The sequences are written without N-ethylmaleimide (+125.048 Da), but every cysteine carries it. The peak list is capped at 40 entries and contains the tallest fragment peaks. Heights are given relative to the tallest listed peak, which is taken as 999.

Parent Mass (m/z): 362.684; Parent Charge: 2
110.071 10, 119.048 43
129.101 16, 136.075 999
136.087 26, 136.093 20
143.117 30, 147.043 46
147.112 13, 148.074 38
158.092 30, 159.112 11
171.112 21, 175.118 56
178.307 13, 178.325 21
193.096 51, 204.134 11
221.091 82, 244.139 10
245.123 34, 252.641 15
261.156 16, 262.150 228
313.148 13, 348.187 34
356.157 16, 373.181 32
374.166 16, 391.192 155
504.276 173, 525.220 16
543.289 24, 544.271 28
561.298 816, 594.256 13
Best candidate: YVNSGGK (98%)
PTMs: none
Calculated monoisotopic mass: 723.3552 Da
Share of listed intensity explained: 62%
Measured neutral mass: 723.353 Da
Explained peaks:
129.101,y1-H2O
136.075,imm Y
147.112,y1
204.134,y2
261.156,y3
348.187,y4
543.289,y6-H2O
544.271,y6-NH3
561.298,y6

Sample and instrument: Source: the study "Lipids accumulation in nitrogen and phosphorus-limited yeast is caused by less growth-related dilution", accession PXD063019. The study's record names Yarrowia lipolytica and Rhodotorula toruloides. Sample conditions: strain: IFO0880; material: cells; method: label-free data-dependent acquisition, Orbitrap Fusion Lumos. The sample was digested using trypsin. Fragmentation technique: HCD.